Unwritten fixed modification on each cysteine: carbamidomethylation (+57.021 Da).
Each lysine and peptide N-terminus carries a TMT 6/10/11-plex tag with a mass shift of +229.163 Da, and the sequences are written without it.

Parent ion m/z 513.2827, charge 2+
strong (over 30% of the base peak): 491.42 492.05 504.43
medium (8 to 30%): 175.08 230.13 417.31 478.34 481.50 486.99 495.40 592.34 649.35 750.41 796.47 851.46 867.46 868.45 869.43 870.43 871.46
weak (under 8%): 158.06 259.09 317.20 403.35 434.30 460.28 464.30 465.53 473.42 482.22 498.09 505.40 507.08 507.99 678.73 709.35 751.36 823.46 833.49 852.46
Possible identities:
#1 SFQGTTR (firm, 99%)
Modifications: only the fixed ones | Elemental formula: C41[13C]4H73N12[15N]O14 | Precursor error: +0.4 ppm | Intensity explained: 32% | Cleavages seen: 6 of 6 | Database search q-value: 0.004 | Protein match: Microtubule-actin cross-linking factor 1, isoforms 1/2/3/4/5 (MACF1, Q9UPN3) | Protein positions: 3140-3146 | Species: Homo sapiens | Order not shown by the fragments: none
Interpreted peaks:
158.06	y1-17
175.08	y1
259.09	y2-17
317.20	b1
417.31	y4-17
434.30	y4
464.30	b2
504.43	precursor-18^2+
592.34	b3
649.35	b4
709.35	y6
750.41	b5
751.36	b5 isotope
823.46	a6
833.49	b6-18
851.46	b6
852.46	b6 isotope

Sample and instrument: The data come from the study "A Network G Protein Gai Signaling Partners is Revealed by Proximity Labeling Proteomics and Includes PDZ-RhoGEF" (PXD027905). The sample was sourced from Homo sapiens. Cleaved with trypsin. The mass spectrometer used was Orbitrap Fusion, with CID as the fragmentation method. Low-resolution MS/MS; allow 0.5 m/z on fragment masses.